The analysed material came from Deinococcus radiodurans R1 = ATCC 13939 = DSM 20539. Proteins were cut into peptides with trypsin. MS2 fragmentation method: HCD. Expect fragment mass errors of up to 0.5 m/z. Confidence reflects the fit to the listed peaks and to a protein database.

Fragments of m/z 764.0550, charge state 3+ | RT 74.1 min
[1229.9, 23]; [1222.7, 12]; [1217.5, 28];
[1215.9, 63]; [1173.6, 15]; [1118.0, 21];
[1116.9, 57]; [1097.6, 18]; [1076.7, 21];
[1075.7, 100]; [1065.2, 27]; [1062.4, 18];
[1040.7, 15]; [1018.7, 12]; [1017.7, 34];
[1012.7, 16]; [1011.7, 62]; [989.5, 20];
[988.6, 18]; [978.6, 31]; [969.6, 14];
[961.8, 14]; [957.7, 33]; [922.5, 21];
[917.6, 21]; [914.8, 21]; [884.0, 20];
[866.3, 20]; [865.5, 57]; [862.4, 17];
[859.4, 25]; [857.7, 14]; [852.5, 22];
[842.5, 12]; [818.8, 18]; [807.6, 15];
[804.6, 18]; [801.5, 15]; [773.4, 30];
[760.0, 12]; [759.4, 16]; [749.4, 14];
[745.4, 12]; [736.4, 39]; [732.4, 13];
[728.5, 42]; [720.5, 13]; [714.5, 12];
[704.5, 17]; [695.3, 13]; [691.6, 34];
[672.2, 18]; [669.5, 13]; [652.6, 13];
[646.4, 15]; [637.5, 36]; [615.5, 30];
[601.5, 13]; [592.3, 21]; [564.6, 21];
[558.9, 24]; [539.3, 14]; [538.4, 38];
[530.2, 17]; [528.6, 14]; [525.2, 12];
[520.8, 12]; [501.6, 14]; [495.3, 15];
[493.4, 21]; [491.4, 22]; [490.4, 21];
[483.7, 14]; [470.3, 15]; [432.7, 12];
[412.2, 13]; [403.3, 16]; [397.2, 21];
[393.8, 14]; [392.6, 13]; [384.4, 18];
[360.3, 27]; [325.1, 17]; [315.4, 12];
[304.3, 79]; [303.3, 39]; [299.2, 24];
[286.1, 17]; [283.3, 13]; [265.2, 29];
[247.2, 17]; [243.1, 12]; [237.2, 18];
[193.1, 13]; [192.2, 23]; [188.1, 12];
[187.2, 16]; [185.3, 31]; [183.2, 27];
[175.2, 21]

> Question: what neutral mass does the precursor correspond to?
2289.143 Da; that is (m/z − 1.00728) times 3.

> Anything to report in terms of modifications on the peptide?
Yes, it is modified: oxidation on M17.

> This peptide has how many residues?
20 residues in total.

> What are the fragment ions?
ion	m/z
y1	175.2
y2	303.3
y6	736.4
y7	865.5
y8	978.6
y9	1075.7
y9++	538.4
y11++	637.5
b9	1017.7
b10++	558.9
b11	1215.9
b9 isotope	1018.7
y9 isotope	1076.7

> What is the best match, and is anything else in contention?
1. LGQLLPHEEVVPLEGNM[Oxidation]DQR (secure, 99%)

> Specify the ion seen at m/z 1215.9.
Assignment for m/z 1215.9: b11, i.e. the first 11 residues (LGQLLPHEEVV), charge 1+.

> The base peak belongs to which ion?
At m/z 1075.7 the ion is y9, which denotes the last 9 residues (PLEGNMDQR), charge 1+.

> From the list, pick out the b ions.
b9, b10 and b11.

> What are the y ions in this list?
y1, y2, y6, y7, y8, y9 and y11.